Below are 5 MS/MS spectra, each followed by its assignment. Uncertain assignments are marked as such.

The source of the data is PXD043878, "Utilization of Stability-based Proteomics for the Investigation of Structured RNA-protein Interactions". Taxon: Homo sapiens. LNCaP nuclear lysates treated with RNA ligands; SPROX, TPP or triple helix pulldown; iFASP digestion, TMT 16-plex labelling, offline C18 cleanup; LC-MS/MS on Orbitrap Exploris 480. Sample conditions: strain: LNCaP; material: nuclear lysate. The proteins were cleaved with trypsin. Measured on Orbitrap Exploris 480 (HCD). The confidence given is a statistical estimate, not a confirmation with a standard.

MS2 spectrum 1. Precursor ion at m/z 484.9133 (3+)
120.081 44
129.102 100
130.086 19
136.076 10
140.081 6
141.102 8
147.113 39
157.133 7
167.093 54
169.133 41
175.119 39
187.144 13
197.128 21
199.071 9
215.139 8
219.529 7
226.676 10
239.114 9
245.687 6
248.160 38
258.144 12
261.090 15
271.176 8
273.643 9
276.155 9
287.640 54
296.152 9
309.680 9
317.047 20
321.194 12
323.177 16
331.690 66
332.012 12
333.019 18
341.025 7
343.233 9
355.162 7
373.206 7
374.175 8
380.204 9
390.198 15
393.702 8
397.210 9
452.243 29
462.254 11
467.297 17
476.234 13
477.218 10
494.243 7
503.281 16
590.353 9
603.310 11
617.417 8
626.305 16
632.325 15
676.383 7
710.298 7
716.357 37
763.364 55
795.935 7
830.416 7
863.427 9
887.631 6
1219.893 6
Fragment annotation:
147.113: y1
276.155: y2
390.198: y3
503.281: y4
632.325: y5
763.364: y6
380.204: b3
494.243: b4
296.152: b5²⁺
129.102: y1-H2O
130.086: y1-NH3
258.144: y2-H2O
476.234: b4-H2O
477.218: b4-NH3
239.114: b4-NH3²⁺
287.640: b5-NH3²⁺
167.093: a1
374.175: internal MEL
Proposed peptide: [Carbamidomethyl]-HGKNPVMELNEK [35%]; else H[Carbamidomethyl]GKNPVMELNEK [20%]; else HGK[Carbamidomethyl]NPVMELNEK [15%]
The doubt is over which residue is modified.
Observed mass: 1451.718 Da

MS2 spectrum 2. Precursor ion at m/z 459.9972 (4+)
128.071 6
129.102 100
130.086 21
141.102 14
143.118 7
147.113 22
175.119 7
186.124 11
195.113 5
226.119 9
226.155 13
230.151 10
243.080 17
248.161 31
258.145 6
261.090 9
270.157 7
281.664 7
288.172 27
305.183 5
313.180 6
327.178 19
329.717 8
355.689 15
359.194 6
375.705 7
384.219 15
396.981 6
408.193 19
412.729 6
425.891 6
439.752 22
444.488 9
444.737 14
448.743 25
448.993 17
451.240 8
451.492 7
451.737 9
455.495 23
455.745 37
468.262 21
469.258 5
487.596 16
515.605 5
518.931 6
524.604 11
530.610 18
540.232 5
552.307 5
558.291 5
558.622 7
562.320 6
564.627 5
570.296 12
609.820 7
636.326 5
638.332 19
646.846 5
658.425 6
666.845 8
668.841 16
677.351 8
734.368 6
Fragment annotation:
147.113: y1
248.161: y2
562.320: y5
281.664: y5²⁺
734.368: y6
270.157: b4²⁺
327.178: b5²⁺
375.705: b6²⁺
439.752: b7²⁺
552.307: b9²⁺
638.332: b10²⁺
425.891: b10³⁺
666.845: b11²⁺
487.596: b12³⁺
530.610: b13³⁺
129.102: y1-H2O
130.086: y1-NH3
230.151: y2-H2O
359.194: y3-H2O
636.326: b5-NH3
455.495: parent-H2O⁴⁺
455.745: parent-NH3⁴⁺
Proposed peptide: RRPENPKPQD[Carbamidomethyl]GKETK [40%]; else RRPENPK[Carbamidomethyl]PQDGKETK [25%]; else RRPENPKPQDGK[Carbamidomethyl]ETK [10%]
The doubt is over which residue is modified.
Observed mass: 1835.960 Da

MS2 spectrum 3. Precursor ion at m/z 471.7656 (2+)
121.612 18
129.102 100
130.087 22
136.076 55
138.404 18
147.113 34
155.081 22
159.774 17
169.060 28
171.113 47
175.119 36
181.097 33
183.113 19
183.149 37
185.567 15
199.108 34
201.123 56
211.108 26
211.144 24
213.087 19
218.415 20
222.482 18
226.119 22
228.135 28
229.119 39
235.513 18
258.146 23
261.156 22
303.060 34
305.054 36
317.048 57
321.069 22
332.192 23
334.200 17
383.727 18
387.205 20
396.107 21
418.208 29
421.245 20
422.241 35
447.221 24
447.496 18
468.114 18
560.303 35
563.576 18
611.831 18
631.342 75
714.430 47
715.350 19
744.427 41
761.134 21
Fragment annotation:
147.113: y1
261.156: y2
332.192: y3
447.221: y4
560.303: y5
631.342: y6
744.427: y7
421.245: y8²⁺
199.108: b2
129.102: y1-H2O
130.087: y1-NH3
181.097: b2-H2O
171.113: a2
Proposed peptide: TPLALDANK [99%]
Mods: none | Monoisotopic mass: 941.5182 Da | Observed mass: 941.517 Da | Specificity: one end was not made by the enzyme

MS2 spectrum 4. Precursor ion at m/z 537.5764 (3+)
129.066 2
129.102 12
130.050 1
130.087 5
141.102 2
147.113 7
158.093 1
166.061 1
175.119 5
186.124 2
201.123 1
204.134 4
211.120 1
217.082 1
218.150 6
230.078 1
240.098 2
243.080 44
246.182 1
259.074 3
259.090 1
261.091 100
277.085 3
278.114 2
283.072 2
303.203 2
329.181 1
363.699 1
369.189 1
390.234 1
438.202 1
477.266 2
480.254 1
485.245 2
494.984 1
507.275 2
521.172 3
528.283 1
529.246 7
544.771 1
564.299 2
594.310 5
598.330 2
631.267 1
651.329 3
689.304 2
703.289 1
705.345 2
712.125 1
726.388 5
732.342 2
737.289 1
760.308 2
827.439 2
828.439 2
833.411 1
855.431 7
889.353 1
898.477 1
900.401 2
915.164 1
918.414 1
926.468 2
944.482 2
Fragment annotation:
147.113: y1
246.182: y2
507.275: y5
594.310: y6
230.078: b2
631.267: b5
760.308: b6
889.353: b7
129.102: y1-H2O
130.087: y1-NH3
705.345: y7-NH3
833.411: y8-H2O
Proposed peptide: NDK[Carbamidomethyl]SEEEQSSSSVK [20%]; else NDKSE[Carbamidomethyl]EEQSSSSVK [10%]
The doubt is over which residue is modified.
Observed mass: 1609.707 Da

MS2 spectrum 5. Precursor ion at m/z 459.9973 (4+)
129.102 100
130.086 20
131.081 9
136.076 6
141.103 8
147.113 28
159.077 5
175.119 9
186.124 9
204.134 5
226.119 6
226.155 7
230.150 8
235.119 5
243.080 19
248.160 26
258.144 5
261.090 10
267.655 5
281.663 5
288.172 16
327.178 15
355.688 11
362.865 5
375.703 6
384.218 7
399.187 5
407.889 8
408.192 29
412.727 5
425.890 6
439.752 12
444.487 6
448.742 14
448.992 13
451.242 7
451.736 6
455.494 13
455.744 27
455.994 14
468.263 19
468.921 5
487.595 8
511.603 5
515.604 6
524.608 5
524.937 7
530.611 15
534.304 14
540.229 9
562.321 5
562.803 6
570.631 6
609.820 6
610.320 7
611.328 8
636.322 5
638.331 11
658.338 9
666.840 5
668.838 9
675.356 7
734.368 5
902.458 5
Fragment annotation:
147.113: y1
248.160: y2
562.321: y5
281.663: y5²⁺
902.458: y8
451.736: y8²⁺
327.178: b5²⁺
375.703: b6²⁺
468.263: b7²⁺
638.331: b10²⁺
425.890: b10³⁺
666.840: b11²⁺
487.595: b12³⁺
530.611: b13³⁺
129.102: y1-H2O
130.086: y1-NH3
230.150: y2-H2O
636.322: b5-NH3
455.494: parent-H2O⁴⁺
455.744: parent-NH3⁴⁺
455.994: parent-NH3⁴⁺+i
Proposed peptide: RRPENPK[Carbamidomethyl]PQDGKETK [65%]; else RRPENPKPQD[Carbamidomethyl]GKETK [5%]
The doubt is over which residue is modified.
Observed mass: 1835.960 Da